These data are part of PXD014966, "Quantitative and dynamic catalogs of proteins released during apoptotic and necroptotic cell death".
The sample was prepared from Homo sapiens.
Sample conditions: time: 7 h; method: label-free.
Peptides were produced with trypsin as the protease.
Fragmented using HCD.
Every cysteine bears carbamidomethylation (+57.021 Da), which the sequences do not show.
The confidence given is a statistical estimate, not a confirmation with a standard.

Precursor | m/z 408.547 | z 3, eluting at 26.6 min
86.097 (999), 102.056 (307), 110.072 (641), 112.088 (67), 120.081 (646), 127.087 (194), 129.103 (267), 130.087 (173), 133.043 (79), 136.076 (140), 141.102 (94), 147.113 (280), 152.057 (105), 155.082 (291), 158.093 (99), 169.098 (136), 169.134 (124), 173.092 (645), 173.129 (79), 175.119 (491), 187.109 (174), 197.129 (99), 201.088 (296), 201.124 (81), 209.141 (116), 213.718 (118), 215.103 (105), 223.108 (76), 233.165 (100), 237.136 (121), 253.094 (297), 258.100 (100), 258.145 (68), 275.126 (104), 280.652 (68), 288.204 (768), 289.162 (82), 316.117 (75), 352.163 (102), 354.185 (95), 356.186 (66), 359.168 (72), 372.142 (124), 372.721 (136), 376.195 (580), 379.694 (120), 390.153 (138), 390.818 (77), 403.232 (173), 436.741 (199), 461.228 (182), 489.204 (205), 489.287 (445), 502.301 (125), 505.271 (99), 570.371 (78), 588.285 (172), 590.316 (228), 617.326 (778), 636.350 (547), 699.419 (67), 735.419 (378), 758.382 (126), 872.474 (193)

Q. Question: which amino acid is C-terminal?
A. That is arginine (R).

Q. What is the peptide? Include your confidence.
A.
1) VDHHVFISNR	very high

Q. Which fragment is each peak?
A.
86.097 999 imm(L/I)
102.056 307 unknown
110.072 641 imm(H)
112.088 67 imm(R-NH3)
120.081 646 imm(F)
127.087 194 unknown
129.103 267 unknown
130.087 173 unknown
133.043 79 unknown
136.076 140 unknown
141.102 94 unknown
147.113 280 unknown
152.057 105 unknown
155.082 291 unknown
158.093 99 y(1)-NH3
169.098 136 unknown
169.134 124 unknown
173.092 645 unknown
173.129 79 IS-CO internal
175.119 491 y(1)
187.109 174 a(2)
197.129 99 unknown
201.088 296 unknown
201.124 81 IS internal
209.141 116 HV-CO internal
213.718 118 unknown
215.103 105 b(2)
223.108 76 unknown
233.165 100 unknown
237.136 121 HV internal
253.094 297 DH internal
258.100 100 unknown
258.145 68 unknown
275.126 104 HH internal
280.652 68 unknown
288.204 768 unknown
289.162 82 y(2)
316.117 75 unknown
352.163 102 b(3)
354.185 95 unknown
356.186 66 unknown
359.168 72 y(3)-NH3
372.142 124 unknown
372.721 136 unknown
376.195 580 y(3)
379.694 120 unknown
390.153 138 DHH internal
390.818 77 unknown
403.232 173 unknown
436.741 199 y(7)++
461.228 182 unknown
489.204 205 unknown
489.287 445 unknown
502.301 125 unknown
505.271 99 y(8)++
570.371 78 unknown
588.285 172 b(5)
590.316 228 unknown
617.326 778 unknown
636.350 547 y(5)
699.419 67 unknown
735.419 378 y(6)
758.382 126 unknown
872.474 193 y(7)

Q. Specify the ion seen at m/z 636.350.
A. The peak at m/z 636.350 comes from y(5), that is, the last 5 residues (FISNR), charge 1+.

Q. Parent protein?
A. Zinc finger protein 638 (ZNF638, Q14966), residues 1034 to 1043.

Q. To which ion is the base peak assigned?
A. The ion at m/z 86.097 is imm(L/I), corresponding to the immonium ion of leucine or isoleucine.

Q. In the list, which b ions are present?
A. b2, b3 and b5.